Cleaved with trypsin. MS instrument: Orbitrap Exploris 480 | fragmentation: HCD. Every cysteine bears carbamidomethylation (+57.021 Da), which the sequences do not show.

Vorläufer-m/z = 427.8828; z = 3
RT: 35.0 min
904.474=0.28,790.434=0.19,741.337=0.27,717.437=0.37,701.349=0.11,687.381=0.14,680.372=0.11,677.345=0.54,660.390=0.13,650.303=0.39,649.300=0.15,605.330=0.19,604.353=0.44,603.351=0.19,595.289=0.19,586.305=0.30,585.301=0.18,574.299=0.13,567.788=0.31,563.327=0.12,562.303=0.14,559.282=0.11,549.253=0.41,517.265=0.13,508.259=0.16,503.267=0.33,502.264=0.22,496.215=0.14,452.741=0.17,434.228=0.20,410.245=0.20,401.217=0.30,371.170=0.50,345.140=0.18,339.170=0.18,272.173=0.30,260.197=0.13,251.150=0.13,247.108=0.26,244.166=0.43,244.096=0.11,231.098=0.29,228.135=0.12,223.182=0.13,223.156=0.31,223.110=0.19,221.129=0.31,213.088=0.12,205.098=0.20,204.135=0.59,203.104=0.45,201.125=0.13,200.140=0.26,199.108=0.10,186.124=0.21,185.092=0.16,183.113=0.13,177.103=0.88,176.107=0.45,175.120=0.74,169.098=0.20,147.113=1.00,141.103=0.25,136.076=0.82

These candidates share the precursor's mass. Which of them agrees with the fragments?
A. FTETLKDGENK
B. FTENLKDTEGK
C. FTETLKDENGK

Candidate B: FTENLKDTEGK.

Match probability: 99%
Assignments:
147.113 y1+
186.124 y2-H2O+
204.135 y2+
221.129 a2+
345.140 int TEN
434.228 y4+
452.741 y8++
508.259 y9-H2O++
517.265 y9++
549.253 y5+
567.788 y10++
677.345 y6+
790.434 y7+
904.474 y8+